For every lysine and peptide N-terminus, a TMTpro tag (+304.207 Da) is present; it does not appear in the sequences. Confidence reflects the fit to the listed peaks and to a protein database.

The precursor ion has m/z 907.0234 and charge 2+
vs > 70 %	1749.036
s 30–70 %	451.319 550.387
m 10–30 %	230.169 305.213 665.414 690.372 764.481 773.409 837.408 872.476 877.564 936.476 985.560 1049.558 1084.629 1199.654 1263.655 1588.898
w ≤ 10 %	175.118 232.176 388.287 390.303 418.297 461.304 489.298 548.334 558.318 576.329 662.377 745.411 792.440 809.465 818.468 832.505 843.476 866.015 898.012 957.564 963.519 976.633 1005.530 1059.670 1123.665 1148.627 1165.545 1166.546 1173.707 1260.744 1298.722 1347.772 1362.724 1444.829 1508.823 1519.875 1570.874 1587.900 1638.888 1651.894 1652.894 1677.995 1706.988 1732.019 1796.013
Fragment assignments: {"451.319": "y1", "550.387": "y2", "665.414": "y3", "764.481": "y4", "877.564": "y5", "976.633": "y6", "1123.665": "y7", "489.298": "b2", "576.329": "b3", "690.372": "b4", "837.408": "b5", "936.476": "b6", "1049.558": "b7", "1148.627": "b8", "1263.655": "b9", "1362.724": "b10", "1059.670": "y7-64", "1173.707": "y8-64", "1260.744": "y9-64", "1347.772": "y10-64", "558.318": "b3-18", "773.409": "b5-64", "872.476": "b6-64", "985.560": "b7-64", "1084.629": "b8-64", "1199.654": "b9-64", "1298.722": "b10-64", "461.304": "a2", "548.334": "a3", "662.377": "a4", "898.012": "precursor-18^2+", "305.213": "intact tag"}
Candidates, best first:
* PSSNM[Oxidation]VIVDVK (high)
PTMs: oxidation on M5; Formula: C67[13C]14H139N15[15N]4O24S; Theoretical neutral mass: 1812.0312 Da; Precursor mass error: +0.6 ppm; Intensity explained: 59%; Measured neutral mass: 1812.032 Da; Order taken from the database: P1-S2

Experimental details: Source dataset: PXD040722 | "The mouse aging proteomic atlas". The sample comes from Mus musculus. The sample: strain: C57BL/6J; genotype: wild type; mixed in run: ages 6, 15, 24 and 30 months. The peptides come from proteins digested with trypsin. Instrument | Orbitrap Fusion Lumos.